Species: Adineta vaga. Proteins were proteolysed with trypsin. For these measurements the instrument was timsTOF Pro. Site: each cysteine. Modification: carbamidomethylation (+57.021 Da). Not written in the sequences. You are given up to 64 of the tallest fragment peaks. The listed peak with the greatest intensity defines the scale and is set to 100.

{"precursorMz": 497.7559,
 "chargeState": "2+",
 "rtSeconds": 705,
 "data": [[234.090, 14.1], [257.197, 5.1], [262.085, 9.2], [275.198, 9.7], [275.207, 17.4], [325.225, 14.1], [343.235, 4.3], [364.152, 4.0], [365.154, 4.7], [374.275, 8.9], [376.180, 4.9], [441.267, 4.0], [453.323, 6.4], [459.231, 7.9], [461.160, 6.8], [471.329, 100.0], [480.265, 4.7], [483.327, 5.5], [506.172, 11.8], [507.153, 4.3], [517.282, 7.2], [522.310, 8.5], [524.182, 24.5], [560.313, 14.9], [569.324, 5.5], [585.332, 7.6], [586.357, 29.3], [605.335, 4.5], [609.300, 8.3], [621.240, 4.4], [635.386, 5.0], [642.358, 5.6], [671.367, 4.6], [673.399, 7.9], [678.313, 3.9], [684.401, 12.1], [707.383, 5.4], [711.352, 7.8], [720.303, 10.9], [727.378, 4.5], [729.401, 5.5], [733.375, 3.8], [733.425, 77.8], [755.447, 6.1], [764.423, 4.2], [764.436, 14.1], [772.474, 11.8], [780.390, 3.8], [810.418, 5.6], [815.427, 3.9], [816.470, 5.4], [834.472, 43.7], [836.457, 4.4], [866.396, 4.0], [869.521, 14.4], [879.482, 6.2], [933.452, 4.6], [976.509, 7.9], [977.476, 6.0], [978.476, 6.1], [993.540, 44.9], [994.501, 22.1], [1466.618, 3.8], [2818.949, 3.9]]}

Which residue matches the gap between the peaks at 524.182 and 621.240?
Observed difference: 97.058. Matching residue: proline (P). Residue mass: 97.053.

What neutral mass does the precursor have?
993.497 Da. Working: subtract the proton mass 1.00728 from the m/z, then multiply by 2.

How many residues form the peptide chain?
8 residues.

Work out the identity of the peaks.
{"234.090": "a2", "257.197": "y2-18", "262.085": "b2", "275.207": "y2", "325.225": "PVK internal", "364.152": "TFD internal", "374.275": "y3", "471.329": "y4", "506.172": "b4-18", "524.182": "b4", "569.324": "y5-17", "586.357": "y5", "621.240": "b5", "720.303": "b6", "733.425": "y6", "834.472": "y7", "994.501": "parent"}

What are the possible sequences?
CTFDPVKK
Confidence in the match: near certain

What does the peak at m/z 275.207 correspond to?
The ion y2 accounts for m/z 275.207: the last 2 residues (KK), charge 1+.